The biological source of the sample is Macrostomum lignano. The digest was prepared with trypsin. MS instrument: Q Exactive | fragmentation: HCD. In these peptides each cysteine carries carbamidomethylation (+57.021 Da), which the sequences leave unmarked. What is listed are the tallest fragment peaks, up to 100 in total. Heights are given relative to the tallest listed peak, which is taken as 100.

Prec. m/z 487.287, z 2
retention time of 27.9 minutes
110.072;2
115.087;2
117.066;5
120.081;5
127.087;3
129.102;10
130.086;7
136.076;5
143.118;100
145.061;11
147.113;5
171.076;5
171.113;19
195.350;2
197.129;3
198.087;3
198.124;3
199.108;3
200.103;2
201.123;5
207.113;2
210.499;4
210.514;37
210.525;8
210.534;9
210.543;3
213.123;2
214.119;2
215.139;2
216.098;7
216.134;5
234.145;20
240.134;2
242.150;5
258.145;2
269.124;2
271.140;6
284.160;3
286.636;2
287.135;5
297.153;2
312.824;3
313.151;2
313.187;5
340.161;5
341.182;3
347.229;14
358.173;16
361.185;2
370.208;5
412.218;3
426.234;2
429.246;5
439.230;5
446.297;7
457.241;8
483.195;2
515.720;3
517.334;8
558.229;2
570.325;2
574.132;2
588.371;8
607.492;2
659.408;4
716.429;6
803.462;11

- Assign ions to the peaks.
  147.113 y1; 234.145 y2; 347.229 y3; 446.297 y4; 517.334 y5; 588.371 y6; 659.408 y7; 716.429 y8; 803.462 y9; 171.113 b2; 258.145 b3; 457.241 b6; 129.102 y1-H2O; 130.086 y1-NH3; 216.134 y2-H2O; 240.134 b3-H2O; 297.153 b4-H2O; 439.230 b6-H2O; 143.118 a2; 429.246 a6; 117.066 internal-SG-CO; 145.061 internal-SG; 198.087 internal-SGA-H2O; 200.103 internal-GAA; 201.123 internal-LS; 214.119 internal-AAA; 216.098 internal-SGA; 242.150 internal-AAV; 271.140 internal-GAAA; 287.135 internal-SGAA; 313.187 internal-AAAV

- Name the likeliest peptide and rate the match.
    GLSGAAAVISK - 99%

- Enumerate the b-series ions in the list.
  b2, b3 and b6.

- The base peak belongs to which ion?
  The ion at m/z 143.118 is a2, corresponding to the first 2 residues (GL), charge 1+, minus CO.

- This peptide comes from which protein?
  ADP/ATP translocase (BOX15_Mlig015634g1, A0A267FYQ0), residues 18 to 28.